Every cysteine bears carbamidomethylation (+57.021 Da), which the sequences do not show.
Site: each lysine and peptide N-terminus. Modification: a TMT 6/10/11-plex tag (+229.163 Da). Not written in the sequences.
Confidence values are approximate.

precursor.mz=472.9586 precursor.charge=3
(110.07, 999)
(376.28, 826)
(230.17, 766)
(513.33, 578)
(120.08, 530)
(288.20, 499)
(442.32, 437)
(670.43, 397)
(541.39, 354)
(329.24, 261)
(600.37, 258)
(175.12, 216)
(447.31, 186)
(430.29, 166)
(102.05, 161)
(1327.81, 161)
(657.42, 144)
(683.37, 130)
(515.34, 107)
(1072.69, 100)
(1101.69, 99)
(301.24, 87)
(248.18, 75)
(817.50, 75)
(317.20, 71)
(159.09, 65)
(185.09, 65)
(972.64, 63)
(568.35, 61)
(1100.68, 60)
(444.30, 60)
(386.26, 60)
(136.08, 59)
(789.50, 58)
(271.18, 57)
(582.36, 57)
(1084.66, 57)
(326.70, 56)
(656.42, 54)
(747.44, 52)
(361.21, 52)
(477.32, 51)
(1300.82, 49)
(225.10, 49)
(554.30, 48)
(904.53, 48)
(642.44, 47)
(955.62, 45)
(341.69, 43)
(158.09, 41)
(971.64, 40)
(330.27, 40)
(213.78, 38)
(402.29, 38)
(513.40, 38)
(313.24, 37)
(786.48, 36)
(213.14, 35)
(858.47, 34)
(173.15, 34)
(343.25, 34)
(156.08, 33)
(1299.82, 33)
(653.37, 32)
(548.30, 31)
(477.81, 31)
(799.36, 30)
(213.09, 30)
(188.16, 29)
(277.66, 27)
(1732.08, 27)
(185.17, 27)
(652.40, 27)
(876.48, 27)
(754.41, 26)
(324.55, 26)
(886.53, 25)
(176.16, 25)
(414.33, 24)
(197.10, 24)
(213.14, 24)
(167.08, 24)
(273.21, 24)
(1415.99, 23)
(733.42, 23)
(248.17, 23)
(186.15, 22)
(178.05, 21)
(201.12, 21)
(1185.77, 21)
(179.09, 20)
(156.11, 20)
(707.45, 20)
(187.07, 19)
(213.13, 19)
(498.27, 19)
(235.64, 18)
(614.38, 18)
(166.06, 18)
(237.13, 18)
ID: VLVEFSHK, 0.99
Calculated mass: 1415.8542 Da
Precursor mass error: -0.2 ppm
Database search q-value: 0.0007
Neutral mass: 1415.854 Da
Ion assignments:
  376.28 y1
  513.33 y2
  600.37 y3
  747.44 y4
  876.48 y5
  329.24 b1
  442.32 b2
  541.39 b3
  670.43 b4
  817.50 b5
  904.53 b6
  582.36 y3-H2O
  858.47 y5-H2O
  886.53 b6-H2O
  301.24 a1
  414.33 a2
  513.40 a3
  642.44 a4
  789.50 a5
  197.10 int SH-CO
  225.10 int SH
  102.05 immonium E
  110.07 immonium H
  120.08 immonium F
  230.17 whole tag

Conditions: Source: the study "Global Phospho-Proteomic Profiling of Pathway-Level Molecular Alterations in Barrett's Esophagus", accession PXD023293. In terms of species, the sample is from Homo sapiens. Experimental condition: material: esophageal biopsy; multiplexed: Barrett's esophagus, paired adjacent normal and non-Barrett's control biopsies. Peptides were generated by digestion with trypsin. Acquired on Q Exactive HF-X. Processing: isotope clusters collapsed and converted to charge 1; other peaks left as measured.